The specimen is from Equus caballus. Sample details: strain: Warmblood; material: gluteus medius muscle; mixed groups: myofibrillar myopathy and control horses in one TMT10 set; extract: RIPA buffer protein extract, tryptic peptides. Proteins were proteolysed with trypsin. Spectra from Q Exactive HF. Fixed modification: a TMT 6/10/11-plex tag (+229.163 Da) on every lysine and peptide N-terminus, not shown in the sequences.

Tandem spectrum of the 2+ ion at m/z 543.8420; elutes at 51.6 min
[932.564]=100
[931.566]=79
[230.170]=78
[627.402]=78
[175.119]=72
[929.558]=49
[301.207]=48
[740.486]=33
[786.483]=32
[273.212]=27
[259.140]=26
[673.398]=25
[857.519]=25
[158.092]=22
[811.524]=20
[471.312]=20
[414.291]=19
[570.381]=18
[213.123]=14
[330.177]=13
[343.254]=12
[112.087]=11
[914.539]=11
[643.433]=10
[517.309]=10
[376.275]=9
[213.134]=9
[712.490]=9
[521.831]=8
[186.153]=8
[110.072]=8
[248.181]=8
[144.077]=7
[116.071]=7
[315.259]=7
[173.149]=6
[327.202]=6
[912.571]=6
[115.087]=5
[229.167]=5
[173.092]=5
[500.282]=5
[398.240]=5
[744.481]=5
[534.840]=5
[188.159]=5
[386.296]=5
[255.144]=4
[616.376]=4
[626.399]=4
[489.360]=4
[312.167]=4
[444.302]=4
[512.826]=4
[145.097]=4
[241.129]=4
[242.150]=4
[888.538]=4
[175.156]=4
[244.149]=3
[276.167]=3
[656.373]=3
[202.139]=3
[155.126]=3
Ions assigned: y1 = 175.12 | y2 = 276.17 | y5 = 517.31 | y6 = 616.38 | y7 = 673.40 | y8 = 786.48 | b1 = 301.21 | b2 = 414.29 | b3 = 471.31 | b4 = 570.38 | b5 = 627.40 | b6 = 740.49 | b7 = 811.52 | b8 = 912.57 | y1-NH3 = 158.09 | y2-NH3 = 259.14 | y3-NH3 = 330.18 | y5-NH3 = 500.28 | y7-NH3 = 656.37 | a1 = 273.21 | a2 = 386.30 | a6 = 712.49 | p-H2O 2+ = 534.84 | internal AT-CO = 145.10 | internal AT = 173.09 | internal GLA = 242.15 | internal LGVG = 327.20 | immonium R-NH3 = 112.09 | intact tag = 230.17
Candidate peptides:
1) ALGVGLATR (prob. 99%)
Chemical formula: C45[13C]4H88N13[15N]O13 | Mass error: -6.0 ppm | Cleavages seen: 8 of 8 | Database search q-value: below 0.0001 | Protein: Peripheral myelin protein 2 (PMP2, F7BLJ9) | Species: Equus caballus | Precursor neutral mass: 1085.669 Da